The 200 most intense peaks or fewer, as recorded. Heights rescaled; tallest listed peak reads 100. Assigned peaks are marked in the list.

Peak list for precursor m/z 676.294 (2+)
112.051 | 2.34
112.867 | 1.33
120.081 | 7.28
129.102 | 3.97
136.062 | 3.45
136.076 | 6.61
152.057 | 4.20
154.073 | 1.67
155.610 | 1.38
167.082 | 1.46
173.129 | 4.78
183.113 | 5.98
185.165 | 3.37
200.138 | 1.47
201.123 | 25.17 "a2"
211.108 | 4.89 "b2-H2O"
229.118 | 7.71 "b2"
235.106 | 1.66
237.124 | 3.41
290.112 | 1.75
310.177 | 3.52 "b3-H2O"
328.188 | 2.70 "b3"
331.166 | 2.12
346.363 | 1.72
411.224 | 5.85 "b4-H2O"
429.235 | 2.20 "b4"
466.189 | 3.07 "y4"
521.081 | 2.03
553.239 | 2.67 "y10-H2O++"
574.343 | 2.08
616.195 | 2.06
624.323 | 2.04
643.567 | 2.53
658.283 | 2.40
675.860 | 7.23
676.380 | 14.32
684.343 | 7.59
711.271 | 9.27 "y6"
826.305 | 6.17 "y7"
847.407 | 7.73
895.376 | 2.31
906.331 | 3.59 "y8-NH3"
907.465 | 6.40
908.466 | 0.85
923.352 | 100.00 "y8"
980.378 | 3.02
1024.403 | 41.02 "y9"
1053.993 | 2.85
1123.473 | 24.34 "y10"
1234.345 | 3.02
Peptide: EVVTPDNMCMGR
Conf.: 0.99
Explained intensity: 65% | Bond coverage: 6 of 11 | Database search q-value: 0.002 | Source protein: Protein C-ets-1 (ETS1, P14921) | Position in protein: 229-240 | Organism: Homo sapiens | Observed mass: 1350.573 Da | Residues whose order the peaks leave open: E1-V2, N7-M8, C9-R12

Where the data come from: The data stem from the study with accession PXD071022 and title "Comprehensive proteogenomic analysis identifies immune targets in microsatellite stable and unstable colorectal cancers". The sample originates from Homo sapiens. Recorded for this sample: material: primary tumor tissue (colon); clinical group: colorectal adenocarcinoma; extract: HLA class I peptides (W6/32 immunoprecipitation). Data were acquired on peptides that had not been treated with a protease. Spectra from Orbitrap Ascend.